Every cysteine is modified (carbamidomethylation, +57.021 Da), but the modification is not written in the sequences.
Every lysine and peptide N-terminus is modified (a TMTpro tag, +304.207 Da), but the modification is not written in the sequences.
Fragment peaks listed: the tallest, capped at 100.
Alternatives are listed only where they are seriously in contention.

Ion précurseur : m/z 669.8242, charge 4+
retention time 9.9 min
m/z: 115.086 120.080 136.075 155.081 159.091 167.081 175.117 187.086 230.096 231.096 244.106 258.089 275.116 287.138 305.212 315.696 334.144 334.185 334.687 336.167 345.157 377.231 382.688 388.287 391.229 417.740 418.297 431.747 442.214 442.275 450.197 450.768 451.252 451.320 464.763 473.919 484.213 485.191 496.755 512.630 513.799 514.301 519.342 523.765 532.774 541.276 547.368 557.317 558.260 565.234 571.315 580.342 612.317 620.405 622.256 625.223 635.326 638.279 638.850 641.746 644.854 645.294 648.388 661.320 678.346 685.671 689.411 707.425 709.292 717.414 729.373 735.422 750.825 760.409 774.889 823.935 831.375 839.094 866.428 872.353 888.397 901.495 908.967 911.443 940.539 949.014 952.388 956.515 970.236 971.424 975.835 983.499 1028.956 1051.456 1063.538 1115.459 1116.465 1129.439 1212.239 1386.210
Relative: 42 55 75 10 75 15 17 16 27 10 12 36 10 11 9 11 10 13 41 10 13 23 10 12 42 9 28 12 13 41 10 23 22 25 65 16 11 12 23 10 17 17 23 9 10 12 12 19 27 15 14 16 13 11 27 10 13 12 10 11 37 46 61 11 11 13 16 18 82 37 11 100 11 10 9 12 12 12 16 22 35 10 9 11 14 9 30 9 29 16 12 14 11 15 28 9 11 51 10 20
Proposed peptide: LTESPCALVASQYGWSGNM[Oxidation]ER
Assignment confidence: very strong, 99%
Next best: n/a
Modified residues: oxidation on M19
Precursor error: +1.2 ppm
Bond coverage: 12 of 20
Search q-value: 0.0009
Protein match: Endoplasmin (HSP90B1, P14625)
Position in protein: 640-660
Stretches of unproven order: P5-A7, V9-Q12, G14-W15, N18-E20
Peak labels:
mz,ion
175.117,y1 +R
565.234,y4 +NM[Oxidation]E
622.256,y5 +G
709.292,y6 +S
952.388,y8 +GW
1115.459,y9 +Y
750.825,y13(2+)
971.424,y17(2+)
418.297,b1 +L
519.342,b2 +T
648.388,b3 +E
735.422,b4 +S
1063.538,b7 +PCA
287.138,y2-NH3
558.260,y5-CH4SO
645.294,y6-CH4SO
1051.456,y9-CH4SO
717.414,b4-H2O
707.425,a4
345.157,int CAL
450.197,int ASQY
541.276,int PCALV
612.317,int PCALVA
136.075,immonium Y
159.091,immonium W
305.212,intact tag
1116.465,y9 13C

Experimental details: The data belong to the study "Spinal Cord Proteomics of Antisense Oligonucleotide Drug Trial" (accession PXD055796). In terms of species, the sample is from Homo sapiens. Experimental condition: run type: fraction series; material: spinal cord tissue; extract: high-pH reversed-phase peptide fraction; fraction: 87. Proteins were digested with trypsin. Acquisition: HCD on Orbitrap Astral.